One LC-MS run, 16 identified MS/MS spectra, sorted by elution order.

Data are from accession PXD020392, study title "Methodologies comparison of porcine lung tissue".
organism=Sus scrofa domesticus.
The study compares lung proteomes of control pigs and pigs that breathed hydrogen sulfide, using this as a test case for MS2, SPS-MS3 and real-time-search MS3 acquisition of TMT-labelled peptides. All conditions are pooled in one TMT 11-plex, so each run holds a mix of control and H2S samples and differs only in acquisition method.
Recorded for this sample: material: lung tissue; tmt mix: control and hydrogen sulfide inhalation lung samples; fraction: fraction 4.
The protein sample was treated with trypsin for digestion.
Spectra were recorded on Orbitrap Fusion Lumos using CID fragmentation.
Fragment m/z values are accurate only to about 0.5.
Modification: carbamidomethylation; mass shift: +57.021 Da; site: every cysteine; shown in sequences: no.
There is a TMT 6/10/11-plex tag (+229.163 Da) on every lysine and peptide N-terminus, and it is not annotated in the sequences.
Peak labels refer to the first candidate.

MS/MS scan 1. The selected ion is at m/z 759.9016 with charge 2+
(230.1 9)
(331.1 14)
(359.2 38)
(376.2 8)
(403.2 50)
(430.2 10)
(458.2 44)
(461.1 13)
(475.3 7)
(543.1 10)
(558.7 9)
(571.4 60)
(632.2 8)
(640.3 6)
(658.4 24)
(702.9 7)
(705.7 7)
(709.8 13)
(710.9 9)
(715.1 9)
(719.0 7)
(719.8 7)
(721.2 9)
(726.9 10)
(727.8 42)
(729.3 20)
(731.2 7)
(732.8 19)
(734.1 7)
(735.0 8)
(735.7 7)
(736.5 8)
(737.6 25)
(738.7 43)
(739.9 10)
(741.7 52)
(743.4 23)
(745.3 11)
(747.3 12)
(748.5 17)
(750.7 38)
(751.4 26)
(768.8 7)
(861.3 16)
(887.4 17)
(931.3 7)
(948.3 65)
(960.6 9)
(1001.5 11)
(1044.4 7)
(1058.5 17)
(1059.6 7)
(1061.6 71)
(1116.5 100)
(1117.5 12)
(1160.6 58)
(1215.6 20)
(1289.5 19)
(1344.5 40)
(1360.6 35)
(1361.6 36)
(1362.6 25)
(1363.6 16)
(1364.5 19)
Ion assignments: b8+ (1116.5), y9+ (1061.6), y8+ (948.3), b3+ (571.4), y10+ (1160.6), y3+ (403.2), b2+ (458.2), b10+ (1344.5), b1+ (359.2), parent-H2O++ (750.7), b4+ (658.4), b9+ (1215.6), b6+ (887.4), y7+ (861.3), a1+ (331.1), b8+ M+1 (1117.5), b7+ (1001.5), a2+ (430.2), y5+ (632.2), y8-NH3+ (931.3), y9-NH3+ (1044.4), b4-H2O+ (640.3)
Candidates, best first: {"EVISTQNDVER": 0.99}
Formula: C60[13C]4H108N17[15N]O24
Cleavages seen: 9 of 10

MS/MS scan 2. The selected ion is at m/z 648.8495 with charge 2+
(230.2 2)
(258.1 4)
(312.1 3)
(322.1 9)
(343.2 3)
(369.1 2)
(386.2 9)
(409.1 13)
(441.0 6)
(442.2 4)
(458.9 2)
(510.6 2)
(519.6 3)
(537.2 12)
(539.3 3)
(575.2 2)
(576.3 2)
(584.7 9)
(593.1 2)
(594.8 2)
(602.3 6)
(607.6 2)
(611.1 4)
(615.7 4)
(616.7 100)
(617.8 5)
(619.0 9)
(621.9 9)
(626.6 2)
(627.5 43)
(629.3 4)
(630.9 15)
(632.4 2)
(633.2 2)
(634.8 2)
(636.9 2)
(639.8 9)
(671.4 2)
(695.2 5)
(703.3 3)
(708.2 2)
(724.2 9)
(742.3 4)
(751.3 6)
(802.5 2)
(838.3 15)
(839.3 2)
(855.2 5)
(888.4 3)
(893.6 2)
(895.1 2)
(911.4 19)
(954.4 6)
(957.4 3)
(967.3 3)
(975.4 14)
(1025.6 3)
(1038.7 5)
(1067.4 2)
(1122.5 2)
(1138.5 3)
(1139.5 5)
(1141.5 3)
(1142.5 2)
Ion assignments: b6+ (911.4), y7-NH3+ (838.3), parent-H2O++ (639.8), y3+ (386.2), b3+ (602.3), y8+ (954.4), y7+ (855.2), y6+ (695.2), b2+ (442.2), b7+ (1025.6), b1+ (343.2), a4+ (671.4), y3-NH3+ (369.1), y7-NH3+ M+1 (839.3), b8+ (1122.5)
Candidates, best first: {"LVCPPDNPR": 0.99}
Formula: C53[13C]4H94N15[15N]O16S
Cleavages seen: 6 of 8

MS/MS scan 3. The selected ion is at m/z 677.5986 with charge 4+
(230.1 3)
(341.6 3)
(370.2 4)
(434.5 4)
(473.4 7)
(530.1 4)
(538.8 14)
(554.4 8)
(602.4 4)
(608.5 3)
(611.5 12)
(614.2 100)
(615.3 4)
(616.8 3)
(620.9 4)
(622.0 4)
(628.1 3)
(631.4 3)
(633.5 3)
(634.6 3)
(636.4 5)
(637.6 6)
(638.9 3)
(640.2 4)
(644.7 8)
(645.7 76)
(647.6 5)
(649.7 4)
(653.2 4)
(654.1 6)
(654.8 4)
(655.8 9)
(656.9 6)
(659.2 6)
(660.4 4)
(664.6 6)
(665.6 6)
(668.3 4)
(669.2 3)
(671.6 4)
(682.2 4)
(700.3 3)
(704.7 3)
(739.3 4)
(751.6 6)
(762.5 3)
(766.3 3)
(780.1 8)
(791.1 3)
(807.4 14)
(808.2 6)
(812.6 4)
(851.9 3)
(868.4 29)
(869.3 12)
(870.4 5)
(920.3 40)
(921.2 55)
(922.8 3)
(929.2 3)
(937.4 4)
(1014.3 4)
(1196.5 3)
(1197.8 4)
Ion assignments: y13+++ (614.2), y13++ (920.3), b8+ (868.4), y11++ (807.4), y11+++ or b10-H2O++ (538.8), b8+ M+1 (869.3), b5+ (611.5), b4+ (554.4), b6-H2O+ (664.6), y3+ (647.6), y4+ (762.5)
Candidates, best first: {"AGPVGAGEPEPPLDYHEDDKR": 0.99}
Formula: C113[13C]8H185N29[15N]2O39
Cleavages seen: 6 of 20

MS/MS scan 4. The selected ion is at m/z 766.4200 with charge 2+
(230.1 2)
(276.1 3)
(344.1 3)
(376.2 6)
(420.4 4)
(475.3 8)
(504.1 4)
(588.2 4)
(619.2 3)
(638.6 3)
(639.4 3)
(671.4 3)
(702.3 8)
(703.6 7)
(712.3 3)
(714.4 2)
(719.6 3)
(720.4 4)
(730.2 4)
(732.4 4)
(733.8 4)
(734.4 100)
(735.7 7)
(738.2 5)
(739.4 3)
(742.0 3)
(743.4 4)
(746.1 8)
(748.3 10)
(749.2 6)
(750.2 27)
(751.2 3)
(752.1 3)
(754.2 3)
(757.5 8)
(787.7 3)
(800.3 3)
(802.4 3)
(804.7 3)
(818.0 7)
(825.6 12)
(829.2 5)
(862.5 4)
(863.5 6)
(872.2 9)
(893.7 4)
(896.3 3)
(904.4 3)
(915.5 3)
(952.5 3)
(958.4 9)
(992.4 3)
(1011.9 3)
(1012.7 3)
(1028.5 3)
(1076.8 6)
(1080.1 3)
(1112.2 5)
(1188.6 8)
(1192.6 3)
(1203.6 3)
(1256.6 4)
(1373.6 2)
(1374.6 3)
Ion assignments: y8-H2O+ (958.4), b9+ (1256.6), y4+ (504.1), y6+ (730.2), b7+ (1028.5), y2+ (276.1), y10+ (1203.6), b5+ (802.4), y6-H2O+ (712.3)
Candidates, best first: {"VQVM[+15.9949]VPEVETR": 0.90}
Formula: C63[13C]4H115N16[15N]O21S
Cleavages seen: 4 of 10

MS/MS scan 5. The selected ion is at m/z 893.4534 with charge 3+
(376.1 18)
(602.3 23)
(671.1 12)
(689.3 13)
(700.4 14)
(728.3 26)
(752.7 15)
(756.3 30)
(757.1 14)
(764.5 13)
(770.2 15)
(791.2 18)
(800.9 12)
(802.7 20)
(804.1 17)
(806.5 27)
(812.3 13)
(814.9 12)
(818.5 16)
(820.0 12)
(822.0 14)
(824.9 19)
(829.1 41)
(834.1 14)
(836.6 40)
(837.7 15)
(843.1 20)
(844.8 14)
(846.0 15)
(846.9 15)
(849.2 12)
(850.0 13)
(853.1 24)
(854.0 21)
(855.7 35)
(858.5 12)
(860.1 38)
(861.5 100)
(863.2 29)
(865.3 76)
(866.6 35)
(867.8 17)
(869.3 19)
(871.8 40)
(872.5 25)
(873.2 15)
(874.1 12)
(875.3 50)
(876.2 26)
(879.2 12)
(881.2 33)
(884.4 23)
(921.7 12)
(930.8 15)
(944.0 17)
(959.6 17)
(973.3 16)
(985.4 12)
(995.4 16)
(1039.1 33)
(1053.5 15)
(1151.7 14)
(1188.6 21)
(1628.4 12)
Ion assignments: y14++ (875.3), b17++ (1039.1), y3+ (602.3), b8+ (1188.6), y1+ (376.1), b16++ (995.4), y4+ (689.3)
Candidates, best first: {"EELLSEEEPCTSTAIASPEK": 0.90}
Formula: C108[13C]8H190N24[15N]2O43S
Cleavages seen: 5 of 19

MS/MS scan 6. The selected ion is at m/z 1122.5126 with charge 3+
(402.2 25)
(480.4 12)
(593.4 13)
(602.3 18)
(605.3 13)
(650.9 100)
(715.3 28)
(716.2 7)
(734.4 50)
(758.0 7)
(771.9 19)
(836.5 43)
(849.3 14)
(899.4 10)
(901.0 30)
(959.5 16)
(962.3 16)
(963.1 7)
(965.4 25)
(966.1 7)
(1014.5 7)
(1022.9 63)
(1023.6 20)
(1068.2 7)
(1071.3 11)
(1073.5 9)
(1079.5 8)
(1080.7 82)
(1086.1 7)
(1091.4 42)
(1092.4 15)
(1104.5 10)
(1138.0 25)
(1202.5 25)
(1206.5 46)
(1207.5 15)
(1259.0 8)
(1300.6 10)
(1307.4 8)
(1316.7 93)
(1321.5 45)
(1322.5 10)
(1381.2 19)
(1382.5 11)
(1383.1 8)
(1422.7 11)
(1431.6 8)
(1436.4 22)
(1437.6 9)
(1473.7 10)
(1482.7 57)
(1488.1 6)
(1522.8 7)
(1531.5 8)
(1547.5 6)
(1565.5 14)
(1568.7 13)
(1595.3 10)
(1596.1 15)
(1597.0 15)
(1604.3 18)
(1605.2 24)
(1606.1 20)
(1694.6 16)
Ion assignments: b8++ (650.9), b19++ (1316.7), b15++ (1080.7), b14++ (1022.9), y23++ (1482.7), y6+ (734.4), y10+ (1206.5), y11+ (1321.5), b11++ (836.5), y9+ (1091.4), b12++ (901.0), b9++ (715.3), b17++ (1202.5), b13++ or y22+++ (965.4), b2+ (402.2), b16++ (1138.0), y12+ (1436.4), b20++ (1381.2), b10++ (771.9), b4+ (602.3), b5+ (959.5), y14+ (1694.6), b24++ (1596.1), y9+ M+1 (1092.4), y10+ M+1 (1207.5), y13+ (1565.5), y7+ (849.3), b7++ (593.4), y5+ (605.3), b5++ (480.4), b21-H2O++ (1422.7), y23-H2O++ (1473.7), y11+ M+1 (1322.5), b8+ (1300.6), y12+ M+1 (1437.6), y9-H2O+ (1073.5), b21++ (1431.6), b18++ (1259.0), b19-H2O++ (1307.4), b23-H2O++ (1522.8), b22++ (1488.1)
Candidates, best first: {"GDAEKPEDELEEEDDDELDETLSER": 0.99}
Formula: C132[13C]8H219N31[15N]2O62
Cleavages seen: 20 of 24

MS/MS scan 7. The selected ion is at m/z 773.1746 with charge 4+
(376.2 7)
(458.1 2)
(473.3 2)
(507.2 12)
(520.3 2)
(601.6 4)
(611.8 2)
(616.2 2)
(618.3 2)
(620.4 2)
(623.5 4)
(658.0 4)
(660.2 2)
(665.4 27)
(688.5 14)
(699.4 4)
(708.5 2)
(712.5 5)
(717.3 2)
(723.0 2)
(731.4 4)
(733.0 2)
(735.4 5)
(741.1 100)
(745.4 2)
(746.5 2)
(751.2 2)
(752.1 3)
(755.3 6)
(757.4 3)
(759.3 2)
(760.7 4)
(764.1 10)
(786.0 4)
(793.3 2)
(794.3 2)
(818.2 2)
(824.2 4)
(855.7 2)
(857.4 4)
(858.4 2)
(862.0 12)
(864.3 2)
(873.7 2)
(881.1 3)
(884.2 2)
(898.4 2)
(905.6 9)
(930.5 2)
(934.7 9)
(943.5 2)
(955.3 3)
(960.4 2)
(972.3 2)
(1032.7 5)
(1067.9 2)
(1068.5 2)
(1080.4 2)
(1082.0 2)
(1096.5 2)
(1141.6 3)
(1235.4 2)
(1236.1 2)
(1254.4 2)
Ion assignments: b9++ (665.4), y2+ (507.2), b14++ (934.7), y1+ (376.2), b16++ (1032.7), y4+ (735.4), y14++ (881.1), y3+ (620.4), y9++ (611.8), y4-H2O+ (717.3), b18++ (1096.5)
Candidates, best first: {"AATEALGEKPPENTPVAGYDIMK": 0.99}
Formula: C129[13C]12H228N29[15N]3O42S
Cleavages seen: 8 of 22

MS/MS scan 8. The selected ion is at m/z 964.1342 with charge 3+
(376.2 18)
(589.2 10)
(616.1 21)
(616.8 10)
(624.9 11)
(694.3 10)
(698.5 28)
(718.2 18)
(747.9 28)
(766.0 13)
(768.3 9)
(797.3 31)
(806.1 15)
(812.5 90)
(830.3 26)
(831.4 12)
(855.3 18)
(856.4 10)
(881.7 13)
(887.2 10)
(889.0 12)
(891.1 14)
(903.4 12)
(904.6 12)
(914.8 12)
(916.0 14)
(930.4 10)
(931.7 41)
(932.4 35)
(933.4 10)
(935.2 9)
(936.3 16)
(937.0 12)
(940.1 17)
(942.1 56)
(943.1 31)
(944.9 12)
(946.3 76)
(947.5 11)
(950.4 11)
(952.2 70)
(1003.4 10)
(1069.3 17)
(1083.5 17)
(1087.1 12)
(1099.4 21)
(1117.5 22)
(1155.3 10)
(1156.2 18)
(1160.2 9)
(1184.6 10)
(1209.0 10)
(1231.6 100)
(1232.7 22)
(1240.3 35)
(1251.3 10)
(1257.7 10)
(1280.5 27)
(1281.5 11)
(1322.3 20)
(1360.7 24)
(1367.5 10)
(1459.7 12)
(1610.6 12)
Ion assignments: b12++ (797.3), b9+ (1280.5), b8+ (1117.5), b8-H2O+ (1099.4), y7+ (855.3), y9+ (1083.5), y14++ (806.1), b14++ (904.6), y16++ (944.9), y14+ (1610.6), y8-H2O+ (950.4), b9+ M+1 (1281.5), b20++ (1251.3), b7+ (1003.4), y7+ M+1 (856.4), y21++ (1209.0), y6+ (768.3)
Candidates, best first: {"DEGEETLNYPDTTIDLSHLQSQR": 0.90}
Formula: C119[13C]4H193N32[15N]O47
Cleavages seen: 9 of 22

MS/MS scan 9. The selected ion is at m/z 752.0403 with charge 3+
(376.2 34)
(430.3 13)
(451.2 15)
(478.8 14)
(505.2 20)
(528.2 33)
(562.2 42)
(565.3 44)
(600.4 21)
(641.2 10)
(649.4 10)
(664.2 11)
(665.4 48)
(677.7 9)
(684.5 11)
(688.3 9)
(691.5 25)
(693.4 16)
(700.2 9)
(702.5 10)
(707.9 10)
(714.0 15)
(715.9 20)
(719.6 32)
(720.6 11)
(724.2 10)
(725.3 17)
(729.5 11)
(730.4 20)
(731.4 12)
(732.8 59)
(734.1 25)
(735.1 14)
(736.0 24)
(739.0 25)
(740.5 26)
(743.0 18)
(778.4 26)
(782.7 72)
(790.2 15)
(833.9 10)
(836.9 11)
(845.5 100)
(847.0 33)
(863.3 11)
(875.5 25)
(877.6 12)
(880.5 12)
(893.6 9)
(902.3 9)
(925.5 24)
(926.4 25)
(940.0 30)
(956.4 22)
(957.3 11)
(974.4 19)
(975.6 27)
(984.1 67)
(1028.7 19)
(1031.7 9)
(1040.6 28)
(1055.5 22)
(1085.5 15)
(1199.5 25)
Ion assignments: b13++ (845.5), b15++ (984.1), b10++ (665.4), y4+ (565.3), b8++ (528.2), b16++ (1040.6), y6+ (778.4), y9+ (1199.5), b11++ (739.0), y7+ (925.5), b8+ (1055.5), b7+ or y16++ (956.4), y9++ (600.4), y8+ (1085.5), y3+ (451.2), y11++ (714.0), b2+ (430.3), b14-H2O++ (893.6)
Candidates, best first: {"LSPGDEQVNCFNVNYLR": 0.90}
Formula: C95[13C]4H153N26[15N]O31S
Cleavages seen: 10 of 16

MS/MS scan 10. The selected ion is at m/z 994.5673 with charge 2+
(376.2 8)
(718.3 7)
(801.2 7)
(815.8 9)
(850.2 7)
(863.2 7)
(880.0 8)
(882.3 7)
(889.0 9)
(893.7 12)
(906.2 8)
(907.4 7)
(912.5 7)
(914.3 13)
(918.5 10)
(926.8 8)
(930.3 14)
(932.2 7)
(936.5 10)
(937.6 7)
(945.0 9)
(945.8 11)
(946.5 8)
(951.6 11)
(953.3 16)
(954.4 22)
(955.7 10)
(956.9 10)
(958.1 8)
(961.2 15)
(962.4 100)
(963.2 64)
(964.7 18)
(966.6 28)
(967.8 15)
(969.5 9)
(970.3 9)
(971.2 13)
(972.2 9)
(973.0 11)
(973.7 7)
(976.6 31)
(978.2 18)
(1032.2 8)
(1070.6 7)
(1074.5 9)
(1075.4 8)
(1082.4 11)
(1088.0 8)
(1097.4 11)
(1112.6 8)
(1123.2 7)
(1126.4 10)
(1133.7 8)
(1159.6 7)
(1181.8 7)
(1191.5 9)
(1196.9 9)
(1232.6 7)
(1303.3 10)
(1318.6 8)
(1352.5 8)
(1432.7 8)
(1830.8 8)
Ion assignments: b6+ (914.3), y7+ (1074.5), y9+ (1318.6), y10+ (1432.7), y1+ (376.2), y4+ (718.3), b5+ (801.2)
Candidates, best first: {"NIVNMLINENEVK": 0.90}
Formula: C81[13C]8H152N20[15N]2O26S
Cleavages seen: 6 of 12

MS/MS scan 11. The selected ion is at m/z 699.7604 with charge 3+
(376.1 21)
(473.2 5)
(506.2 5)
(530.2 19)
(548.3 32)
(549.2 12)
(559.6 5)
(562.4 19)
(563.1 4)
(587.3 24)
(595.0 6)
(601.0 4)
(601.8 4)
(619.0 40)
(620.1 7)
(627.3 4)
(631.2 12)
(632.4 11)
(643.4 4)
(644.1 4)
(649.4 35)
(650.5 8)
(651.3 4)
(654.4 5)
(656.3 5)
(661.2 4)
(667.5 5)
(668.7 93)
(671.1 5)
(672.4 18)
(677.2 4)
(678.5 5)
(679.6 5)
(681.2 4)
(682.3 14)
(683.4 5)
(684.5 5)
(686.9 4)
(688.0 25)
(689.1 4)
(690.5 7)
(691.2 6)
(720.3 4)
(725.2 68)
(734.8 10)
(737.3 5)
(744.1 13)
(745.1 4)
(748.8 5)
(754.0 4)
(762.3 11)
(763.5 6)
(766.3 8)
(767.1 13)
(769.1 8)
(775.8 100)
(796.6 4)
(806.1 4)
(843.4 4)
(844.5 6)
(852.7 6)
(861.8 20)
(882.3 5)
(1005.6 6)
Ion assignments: b13++ (775.8), b11++ (668.7), b12++ (725.2), b10++ (619.0), y4+ (649.4), y3+ (548.3), y1+ (376.1), b15++ (861.8), b9++ (562.4), y3-H2O+ (530.2), y4-H2O+ (631.2), y3+ M+1 (549.2), y5+ (762.3), b6-NH3+ or b13-H2O++ (766.3), y4+ M+1 (650.5), y5+ M+1 (763.5), y6-H2O+ (843.4)
Candidates, best first: {"INAGTPQVLLVLTDGK": 0.90}
Formula: C89[13C]8H167N21[15N]2O27
Cleavages seen: 6 of 15

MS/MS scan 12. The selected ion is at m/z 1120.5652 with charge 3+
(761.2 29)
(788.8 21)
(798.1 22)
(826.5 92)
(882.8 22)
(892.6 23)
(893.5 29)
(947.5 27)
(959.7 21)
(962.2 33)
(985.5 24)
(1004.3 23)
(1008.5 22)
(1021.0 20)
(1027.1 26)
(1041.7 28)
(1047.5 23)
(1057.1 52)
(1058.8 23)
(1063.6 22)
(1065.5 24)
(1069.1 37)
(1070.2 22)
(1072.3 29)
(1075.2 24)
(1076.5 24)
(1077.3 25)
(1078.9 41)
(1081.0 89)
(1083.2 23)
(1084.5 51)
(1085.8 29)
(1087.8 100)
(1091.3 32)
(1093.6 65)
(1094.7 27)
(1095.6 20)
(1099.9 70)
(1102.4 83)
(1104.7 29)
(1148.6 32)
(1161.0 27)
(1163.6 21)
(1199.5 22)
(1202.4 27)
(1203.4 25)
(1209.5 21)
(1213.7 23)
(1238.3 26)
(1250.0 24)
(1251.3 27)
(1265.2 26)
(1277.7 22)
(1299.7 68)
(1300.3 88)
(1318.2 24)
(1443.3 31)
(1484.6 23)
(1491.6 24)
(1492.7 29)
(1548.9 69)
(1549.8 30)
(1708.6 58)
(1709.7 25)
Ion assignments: y14++ (826.5), b18++ (1081.0), b26++ (1492.7), b18-H2O++ (1072.3), y16++ (947.5), y17++ (1004.3), y9+ (1199.5), y7-NH3+ (1008.5), y13++ (798.1)
Candidates, best first: {"ISENSYSLDDLEIGPGQLSSSAFNTEK": 0.90}
Formula: C140[13C]8H233N33[15N]2O53
Cleavages seen: 6 of 26

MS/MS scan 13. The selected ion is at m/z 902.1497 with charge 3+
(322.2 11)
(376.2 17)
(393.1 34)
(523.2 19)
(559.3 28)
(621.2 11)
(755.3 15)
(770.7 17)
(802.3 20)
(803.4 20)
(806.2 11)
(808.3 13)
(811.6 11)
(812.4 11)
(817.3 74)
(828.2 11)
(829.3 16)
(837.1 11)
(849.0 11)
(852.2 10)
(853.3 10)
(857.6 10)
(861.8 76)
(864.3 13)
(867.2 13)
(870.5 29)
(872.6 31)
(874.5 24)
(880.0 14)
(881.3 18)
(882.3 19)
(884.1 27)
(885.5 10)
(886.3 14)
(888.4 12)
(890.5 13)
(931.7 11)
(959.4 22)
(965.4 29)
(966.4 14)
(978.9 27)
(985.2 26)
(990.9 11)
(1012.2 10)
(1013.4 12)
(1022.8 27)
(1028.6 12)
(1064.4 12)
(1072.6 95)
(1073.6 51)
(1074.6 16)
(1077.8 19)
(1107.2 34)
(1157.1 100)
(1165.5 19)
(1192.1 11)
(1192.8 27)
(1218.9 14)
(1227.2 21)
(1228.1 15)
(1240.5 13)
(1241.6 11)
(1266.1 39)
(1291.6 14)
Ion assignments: b19++ (1157.1), b8+ (1072.6), y14++ (817.3), b21++ (1266.1), b18++ (1107.2), y3+ (393.1), y8+ (965.4), b14++ (870.5), b3+ (559.3), y10+ (1165.5), b12++ (770.7), y8+ M+1 (966.4), y9+ (1064.4), b6+ (812.4), b20++ (1192.1), y2+ (322.2), y5+ (621.2)
Candidates, best first: {"DTLPVGFIPIQETVDTQEVAFR": 0.99}
Formula: C120[13C]4H195N28[15N]O38
Cleavages seen: 11 of 21

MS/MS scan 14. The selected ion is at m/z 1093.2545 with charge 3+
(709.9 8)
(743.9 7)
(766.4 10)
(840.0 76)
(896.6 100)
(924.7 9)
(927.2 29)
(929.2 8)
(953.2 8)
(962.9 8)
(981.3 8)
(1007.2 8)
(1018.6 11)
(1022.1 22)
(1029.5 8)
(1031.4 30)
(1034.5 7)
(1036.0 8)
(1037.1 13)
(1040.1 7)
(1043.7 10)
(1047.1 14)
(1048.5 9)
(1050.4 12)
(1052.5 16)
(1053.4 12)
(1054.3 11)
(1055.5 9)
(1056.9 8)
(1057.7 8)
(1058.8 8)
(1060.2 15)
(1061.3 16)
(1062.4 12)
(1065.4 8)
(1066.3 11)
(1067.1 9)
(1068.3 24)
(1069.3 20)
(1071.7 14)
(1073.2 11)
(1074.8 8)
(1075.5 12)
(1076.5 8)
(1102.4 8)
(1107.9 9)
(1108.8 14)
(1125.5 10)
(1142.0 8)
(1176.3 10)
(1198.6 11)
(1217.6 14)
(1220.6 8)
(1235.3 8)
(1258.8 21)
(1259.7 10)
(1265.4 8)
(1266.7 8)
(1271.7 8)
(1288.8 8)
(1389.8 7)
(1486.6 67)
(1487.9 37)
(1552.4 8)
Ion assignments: b14++ (896.6), b13++ (840.0), y13+ (1486.6), b17++ (1031.4), y10+ or b9-NH3+ (1217.6), y9+ (1102.4), y11+ (1288.8), b26++ (1552.4), y13++ (743.9), y12+ (1389.8)
Candidates, best first: {"LAQDDLHIVDSLELPTADPQYLIELAR": 0.90}
Formula: C144[13C]4H238N35[15N]O47
Cleavages seen: 7 of 26

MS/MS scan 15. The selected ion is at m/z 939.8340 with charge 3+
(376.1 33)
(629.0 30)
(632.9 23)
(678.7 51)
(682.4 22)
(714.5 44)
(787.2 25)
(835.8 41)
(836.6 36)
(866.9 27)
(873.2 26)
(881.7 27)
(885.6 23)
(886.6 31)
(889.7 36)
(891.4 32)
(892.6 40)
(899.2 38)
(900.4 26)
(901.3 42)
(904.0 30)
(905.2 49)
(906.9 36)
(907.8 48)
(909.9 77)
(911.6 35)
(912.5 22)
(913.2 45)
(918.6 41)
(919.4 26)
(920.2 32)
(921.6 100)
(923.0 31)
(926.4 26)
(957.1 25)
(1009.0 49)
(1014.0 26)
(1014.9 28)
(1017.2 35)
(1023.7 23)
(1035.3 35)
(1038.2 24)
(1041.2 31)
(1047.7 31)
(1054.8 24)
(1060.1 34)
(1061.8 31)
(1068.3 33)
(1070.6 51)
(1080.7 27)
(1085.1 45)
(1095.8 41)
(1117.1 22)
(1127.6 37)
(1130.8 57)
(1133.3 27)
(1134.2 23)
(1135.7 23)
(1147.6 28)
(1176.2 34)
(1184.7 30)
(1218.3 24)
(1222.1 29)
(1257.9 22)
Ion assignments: b15++ (1070.6), b9++ (714.5), b11++ (835.8), b12++ (892.6), y10+ (1147.6), b4-H2O+ (926.4), b14++ (1014.0), b13++ (957.1), b2-H2O+ (682.4), b19++ or b7+ (1257.9)
Candidates, best first: {"LKDEIAEVANEIENLGSTEER": 0.90}
Formula: C114[13C]8H203N29[15N]2O44
Cleavages seen: 6 of 20

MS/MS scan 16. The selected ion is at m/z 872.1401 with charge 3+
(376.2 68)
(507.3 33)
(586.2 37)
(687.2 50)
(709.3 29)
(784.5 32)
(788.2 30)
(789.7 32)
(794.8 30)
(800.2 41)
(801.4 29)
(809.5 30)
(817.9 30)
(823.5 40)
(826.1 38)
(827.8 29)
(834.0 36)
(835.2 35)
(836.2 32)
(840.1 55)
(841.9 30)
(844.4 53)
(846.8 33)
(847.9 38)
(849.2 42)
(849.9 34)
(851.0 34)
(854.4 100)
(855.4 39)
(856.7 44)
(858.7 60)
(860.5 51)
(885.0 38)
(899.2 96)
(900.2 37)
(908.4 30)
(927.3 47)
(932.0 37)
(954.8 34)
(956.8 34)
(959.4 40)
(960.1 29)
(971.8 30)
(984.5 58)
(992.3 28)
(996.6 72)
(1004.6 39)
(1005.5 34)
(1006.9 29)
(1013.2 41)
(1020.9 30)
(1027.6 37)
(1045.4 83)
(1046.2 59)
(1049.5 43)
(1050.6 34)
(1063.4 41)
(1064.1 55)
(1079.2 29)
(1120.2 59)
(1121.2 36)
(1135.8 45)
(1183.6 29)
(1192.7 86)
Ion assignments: y8+ (899.2), b14++ (858.7), b8+ (984.5), y6+ (687.2), b19++ (1135.8), y7+ (800.2), y8+ M+1 (900.2), b15++ (908.4), b20-H2O++ or b20-NH3++ (1183.6), y18++ (1006.9), b18++ (1079.2)
Candidates, best first: {"VDASVALVCDLQNTVINDLIGR": 0.90}
Formula: C109[13C]4H193N30[15N]O37S
Cleavages seen: 7 of 21